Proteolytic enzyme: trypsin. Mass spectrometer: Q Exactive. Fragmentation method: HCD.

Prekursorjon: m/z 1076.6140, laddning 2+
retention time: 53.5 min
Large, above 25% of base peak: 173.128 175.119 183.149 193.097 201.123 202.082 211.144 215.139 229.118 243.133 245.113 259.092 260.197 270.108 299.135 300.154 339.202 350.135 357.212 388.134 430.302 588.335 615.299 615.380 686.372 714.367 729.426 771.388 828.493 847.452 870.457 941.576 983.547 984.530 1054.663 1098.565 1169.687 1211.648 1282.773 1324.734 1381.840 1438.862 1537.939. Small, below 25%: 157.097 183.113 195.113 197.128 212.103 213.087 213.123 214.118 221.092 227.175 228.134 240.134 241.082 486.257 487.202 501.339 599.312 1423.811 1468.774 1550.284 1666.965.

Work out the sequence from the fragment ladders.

With a charge of 2+, the precursor at m/z 1076.6140 amounts to 2151.213 Da as a neutral molecule.

Beginning at water plus a proton (19.018), read the y ions from the C-terminus:
y2 260.197: +241.179 = a gap that fits K + L/I (order open)
y4 430.302: +170.105 = a gap that fits A + V, or G + L/I (order open)
y5 501.339: +71.037 = A
y6 615.380: +114.041 = N
y7 729.426: +114.046 = N
y8 828.493: +99.067 = V
y9 941.576: +113.083 = L/I
y10 1054.663: +113.087 = L/I
y11 1169.687: +115.024 = D
y12 1282.773: +113.086 = L/I
y13 1381.840: +99.067 = V
y14 1438.862: +57.022 = G
y15 1537.939: +99.077 = V
y16 1666.965: +129.026 = E
Final y -> MH+: 485.26 = a stretch that the mass alone does not identify

b series read N-terminus first; origin at a proton (1.007):
b ion 357.212: +356.205 = a stretch that the mass alone does not identify
b ion 486.257: +129.045 = E
b ion 615.299: +129.042 = E
b ion 714.367: +99.068 = V
b ion 771.388: +57.021 = G
b ion 870.457: +99.069 = V
b ion 983.547: +113.090 = L/I
b ion 1098.565: +115.018 = D
b ion 1211.648: +113.083 = L/I
b ion 1324.734: +113.086 = L/I
b ion 1423.811: +99.077 = V

So far the sequence reads <356.205>EEVGVLDLLVNNA<170.105><241.179>, with masses in place of the unread parts. L stands for leucine or isoleucine, which have the same mass.

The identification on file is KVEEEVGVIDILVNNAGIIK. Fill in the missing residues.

- KVE: calculated 356.206, observed 356.205
- GI: calculated 170.106, observed 170.105
- IK: calculated 241.179, observed 241.179
Peptide mass: 2151.215 Da (calculated).

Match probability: 0.99
Annotation: 260.197 y2, 430.302 y4, 501.339 y5, 615.380 y6, 729.426 y7, 828.493 y8, 941.576 y9, 1054.663 y10, 1169.687 y11, 1282.773 y12, 1381.840 y13, 1438.862 y14, 1537.939 y15, 1666.965 y16, 357.212 b3, 486.257 b4, 615.299 b5, 714.367 b6, 771.388 b7, 870.457 b8, 983.547 b9, 1098.565 b10, 1211.648 b11, 1324.734 b12, 1423.811 b13, 211.144 b2-NH3, 339.202 b3-H2O, 686.372 a6, 157.097 internal-VG, 201.123 internal-VE-CO, 214.118 internal-VN, 227.175 internal-IL, 229.118 internal-VE, 241.082 internal-EE-H2O, 259.092 internal-EE, 388.134 internal-EEE, 487.202 internal-VEEE